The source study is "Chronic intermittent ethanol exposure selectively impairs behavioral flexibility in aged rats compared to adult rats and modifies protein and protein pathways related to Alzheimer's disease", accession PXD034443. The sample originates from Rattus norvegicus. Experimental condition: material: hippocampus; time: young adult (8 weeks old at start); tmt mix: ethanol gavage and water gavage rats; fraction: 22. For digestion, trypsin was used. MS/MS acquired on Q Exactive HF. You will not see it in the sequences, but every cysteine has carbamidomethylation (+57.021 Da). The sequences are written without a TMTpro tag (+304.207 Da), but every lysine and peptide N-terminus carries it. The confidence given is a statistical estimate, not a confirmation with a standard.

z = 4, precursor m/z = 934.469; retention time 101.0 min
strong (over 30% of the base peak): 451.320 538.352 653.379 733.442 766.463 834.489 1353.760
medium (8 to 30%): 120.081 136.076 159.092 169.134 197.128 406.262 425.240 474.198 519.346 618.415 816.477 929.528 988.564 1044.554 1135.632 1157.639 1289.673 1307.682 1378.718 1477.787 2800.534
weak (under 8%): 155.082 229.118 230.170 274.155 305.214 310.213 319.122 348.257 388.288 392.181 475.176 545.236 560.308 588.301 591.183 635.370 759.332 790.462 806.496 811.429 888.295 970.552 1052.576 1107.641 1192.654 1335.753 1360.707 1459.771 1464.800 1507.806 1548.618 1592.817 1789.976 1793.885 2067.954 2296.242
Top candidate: TIVDTPGFGDAVDNSNCWQPVIDYIDSK
How sure: very high, 99%
Mods: only the fixed ones
Chemical formula: C153[13C]14H254N36[15N]4O54S
Share of listed intensity explained: 89%
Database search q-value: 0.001
Precursor neutral mass: 3733.847 Da
Residues whose order the peaks leave open: P6-G7, N14-S15, N16-C17, W18-Q19, P20-V21
Assigned peaks: b5 (834.49), y3 (653.38), b4 (733.44), y9 (1353.76), y2 (538.35), y4 (766.46), y1 (451.32), y6 (1044.55), b7 (988.56), b3 (618.42), internal-PGFGD (474.20), internal-PVID (425.24), b11 (1378.72), b8 (1135.63), y5 (929.53), F immonium (120.08), b2 (519.35), y7 (1157.64), b5-H2O (816.48), Y immonium (136.08), internal-PV-CO (169.13), internal-PV (197.13), b12 (1477.79), W immonium (159.09), b10 (1307.68), b10-H2O (1289.67), b1 (406.26), b11-H2O (1360.71), internal-PGFGDA (545.24), b7-H2O (970.55), b17 (2067.95), a5 (806.50), internal-PG (155.08), b9 (1192.65), tag ion (305.21), internal-PVIDY (588.30), internal-IDY (392.18), internal-PVI (310.21), b13 (1592.82), y9-H2O (1335.75), a8 (1107.64), y3-H2O (635.37), internal-CWQ (475.18), b15 (1793.89), y10-NH3 (1464.80), b12-H2O (1459.77), internal-ID (229.12)